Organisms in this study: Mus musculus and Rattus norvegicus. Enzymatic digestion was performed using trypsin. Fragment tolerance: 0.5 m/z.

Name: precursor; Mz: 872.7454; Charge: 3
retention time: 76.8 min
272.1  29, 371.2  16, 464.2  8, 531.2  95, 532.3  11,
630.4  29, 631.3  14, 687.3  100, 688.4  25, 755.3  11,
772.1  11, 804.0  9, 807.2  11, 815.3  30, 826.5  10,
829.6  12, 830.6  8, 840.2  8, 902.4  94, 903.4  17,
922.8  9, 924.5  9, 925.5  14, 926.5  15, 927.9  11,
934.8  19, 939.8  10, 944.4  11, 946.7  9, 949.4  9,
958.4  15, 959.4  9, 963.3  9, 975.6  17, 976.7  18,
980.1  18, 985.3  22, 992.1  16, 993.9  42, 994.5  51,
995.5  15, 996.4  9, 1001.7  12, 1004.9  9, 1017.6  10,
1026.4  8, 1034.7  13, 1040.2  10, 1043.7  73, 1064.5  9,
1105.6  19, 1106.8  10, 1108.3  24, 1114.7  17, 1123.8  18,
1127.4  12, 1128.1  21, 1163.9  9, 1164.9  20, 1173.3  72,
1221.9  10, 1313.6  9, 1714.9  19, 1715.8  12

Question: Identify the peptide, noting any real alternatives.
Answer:
- VNSTPSGEWFTFDFVSQGVC[+57.0215]VPR 99%

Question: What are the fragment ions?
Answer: 272.1 = y(2), 371.2 = y(3), 531.2 = y(4), 630.4 = y(5), 687.3 = y(6), 815.3 = y(7), 902.4 = y(8), 922.8 = y(15)(2+), 1108.3 = y(19)(2+), 958.4 = b(9), 1105.6 = b(10), 1714.9 = b(15), 993.9 = b(18)(2+), 1043.7 = b(19)(2+), 1123.8 = b(20)(2+), 1173.3 = b(21)(2+), 755.3 = b(8)-NH3, 532.3 = y(4)+i, 631.3 = y(5)+i, 688.4 = y(6)+i, 903.4 = y(8)+i, 959.4 = b(9)+i, 1715.8 = b(15)+i

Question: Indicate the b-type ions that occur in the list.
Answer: b9, b10, b15, b18, b19, b20 and b21.